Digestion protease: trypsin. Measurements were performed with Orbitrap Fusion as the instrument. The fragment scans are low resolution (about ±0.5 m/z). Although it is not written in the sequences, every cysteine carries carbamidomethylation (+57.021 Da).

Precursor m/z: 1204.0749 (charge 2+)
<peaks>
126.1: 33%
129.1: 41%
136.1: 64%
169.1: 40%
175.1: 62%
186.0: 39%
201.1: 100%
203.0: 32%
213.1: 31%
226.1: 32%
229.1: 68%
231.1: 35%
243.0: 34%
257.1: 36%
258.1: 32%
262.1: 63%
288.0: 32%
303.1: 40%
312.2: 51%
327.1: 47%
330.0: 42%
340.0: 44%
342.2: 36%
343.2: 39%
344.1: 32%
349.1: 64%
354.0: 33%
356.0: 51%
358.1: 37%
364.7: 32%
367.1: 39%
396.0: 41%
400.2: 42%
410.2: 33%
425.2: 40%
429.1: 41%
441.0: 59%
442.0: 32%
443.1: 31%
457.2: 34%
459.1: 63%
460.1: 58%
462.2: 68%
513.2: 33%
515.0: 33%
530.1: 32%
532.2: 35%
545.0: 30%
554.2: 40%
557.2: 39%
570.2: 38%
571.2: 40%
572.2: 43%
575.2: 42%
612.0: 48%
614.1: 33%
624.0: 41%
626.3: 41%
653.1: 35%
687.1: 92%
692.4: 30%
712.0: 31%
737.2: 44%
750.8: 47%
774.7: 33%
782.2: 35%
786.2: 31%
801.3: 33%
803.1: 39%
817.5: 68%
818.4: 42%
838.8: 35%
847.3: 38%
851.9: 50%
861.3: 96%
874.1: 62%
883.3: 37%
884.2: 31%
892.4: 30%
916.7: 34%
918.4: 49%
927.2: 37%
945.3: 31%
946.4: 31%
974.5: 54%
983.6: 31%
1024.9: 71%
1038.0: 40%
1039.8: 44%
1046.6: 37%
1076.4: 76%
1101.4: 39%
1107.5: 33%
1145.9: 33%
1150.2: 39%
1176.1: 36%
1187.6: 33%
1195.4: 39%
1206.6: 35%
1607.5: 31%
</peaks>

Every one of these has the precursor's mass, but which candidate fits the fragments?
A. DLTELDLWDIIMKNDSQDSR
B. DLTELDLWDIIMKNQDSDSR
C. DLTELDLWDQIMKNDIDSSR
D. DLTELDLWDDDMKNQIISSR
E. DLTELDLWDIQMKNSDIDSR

Selected: D, DLTELDLWDDDMKNQIISSR. Looking at matched b and y ions, we get 12 for A, 12 for B, 15 for C, 19 for D and 14 for E.

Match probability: 99%
Ions assigned: y1 = 175.1; y2 = 262.1; y3 = 349.1; y4 = 462.2; y5 = 575.2; y7 = 817.5; y9 = 1076.4; y15^2+ = 918.4; b2 = 229.1; b3 = 330.0; b4 = 459.1; b5 = 572.2; b9 = 1101.4; b5-H2O = 554.2; a2 = 201.1; y7 13C = 818.4